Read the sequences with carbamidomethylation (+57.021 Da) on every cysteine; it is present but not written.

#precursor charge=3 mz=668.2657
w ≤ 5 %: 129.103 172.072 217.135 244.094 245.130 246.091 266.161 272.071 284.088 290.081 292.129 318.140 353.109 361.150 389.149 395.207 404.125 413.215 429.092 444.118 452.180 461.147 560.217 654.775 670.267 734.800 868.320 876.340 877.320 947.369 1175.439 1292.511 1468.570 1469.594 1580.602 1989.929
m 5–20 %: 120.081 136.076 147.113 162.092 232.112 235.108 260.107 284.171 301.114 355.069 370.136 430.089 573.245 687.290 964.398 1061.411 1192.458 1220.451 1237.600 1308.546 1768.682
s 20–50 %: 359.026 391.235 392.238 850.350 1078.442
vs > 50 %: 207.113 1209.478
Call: SFGNECVMNNYNCEHK
Probability: 0.99
Formula: C81H119N25O29S3
Precursor error: -0.7 ppm
Backbone bonds with an ion: 13 of 15
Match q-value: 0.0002
Protein: Uncharacterized protein LOC113498246 (LOC113498246, A0A7E5W104)
Location: 61-76
Organism: Trichoplusia ni
Observed mass: 2001.775 Da
Peak annotations:
mz,ion
207.113,y3++
1209.478,y9+
1078.442,y8+
850.350,y6+
687.290,y5+
964.398,y7+
120.081,Imm-F
235.108,b2+
1192.458,y9-NH3+
1061.411,y8-NH3+
301.114,int GNE
284.171,y2+
232.112,int CV-CO
1768.682,y14+
573.245,y4+
136.076,Imm-Y
1308.546,y10+
147.113,y1+
260.107,int CV
290.081,int EC
172.072,int GN
292.129,b3+
947.369,y7-NH3+
461.147,int GNEC
395.207,y3-H2O+
670.267,y5-NH3+
389.149,b4-NH3+
266.161,y2-H2O+
272.071,int EC-H2O
654.775,y10++
1468.570,y11+
876.340,y14-NH3++
129.103,y1-H2O+
246.091,int MN
404.125,int NEC
413.215,y3+
1580.602,y12-NH3+
244.094,int NE

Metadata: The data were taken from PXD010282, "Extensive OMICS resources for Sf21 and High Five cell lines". Species listed for the study: Spodoptera frugiperda and Trichoplusia ni. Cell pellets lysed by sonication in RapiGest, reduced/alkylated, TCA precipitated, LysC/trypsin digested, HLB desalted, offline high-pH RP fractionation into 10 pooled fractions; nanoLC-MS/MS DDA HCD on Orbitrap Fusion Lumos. Conditions of this sample: strain: High Five; material: cells; extract: tryptic peptides, high pH reversed-phase prefractionated; method: MaxQuant Andromeda peak list, HCD FTMS. Proteins were digested with trypsin. Where isotope peaks gave a fragment's charge, it was converted to its singly charged m/z.